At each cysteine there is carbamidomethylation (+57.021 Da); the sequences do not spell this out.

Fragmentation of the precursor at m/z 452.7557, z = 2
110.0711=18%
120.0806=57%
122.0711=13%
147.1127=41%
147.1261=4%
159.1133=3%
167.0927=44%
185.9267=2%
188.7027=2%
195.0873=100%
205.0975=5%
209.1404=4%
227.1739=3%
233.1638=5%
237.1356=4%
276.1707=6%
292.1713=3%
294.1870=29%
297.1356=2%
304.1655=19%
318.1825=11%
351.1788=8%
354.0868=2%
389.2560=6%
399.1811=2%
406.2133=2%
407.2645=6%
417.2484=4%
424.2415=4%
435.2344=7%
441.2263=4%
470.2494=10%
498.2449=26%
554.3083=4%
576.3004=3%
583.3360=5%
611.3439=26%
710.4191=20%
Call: GHVGFIFK
Certainty: firm, 99%
Mods: none
Elemental formula: C45H65N11O9
Calculated monoisotopic mass: 903.4967 Da
Cleavages seen: 7 of 7
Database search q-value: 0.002
Protein match: Syntenin-1 (SDCBP, O00560)
Species: Homo sapiens
Neutral mass: 903.497 Da
Labelled peaks:
- 110.07: H immonium
- 120.08: F immonium
- 147.11: y1
- 167.09: a2
- 195.09: b2
- 205.10: internal GF
- 209.14: internal HV-CO
- 237.14: internal HV
- 276.17: y2-H2O
- 294.19: y2
- 304.17: internal VGF
- 318.18: internal GFI
- 351.18: b4
- 389.26: y3-H2O
- 407.26: y3
- 417.25: internal VGFI
- 424.24: y7++
- 441.23: internal HVGF
- 470.25: a5
- 498.24: b5
- 611.34: y5
- 710.42: y6

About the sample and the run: Organism: Homo sapiens. Experimental condition: strain: ARPE-19; material: small extracellular vesicles. Protein digestion was performed with trypsin. The peptides were measured on Q Exactive HF.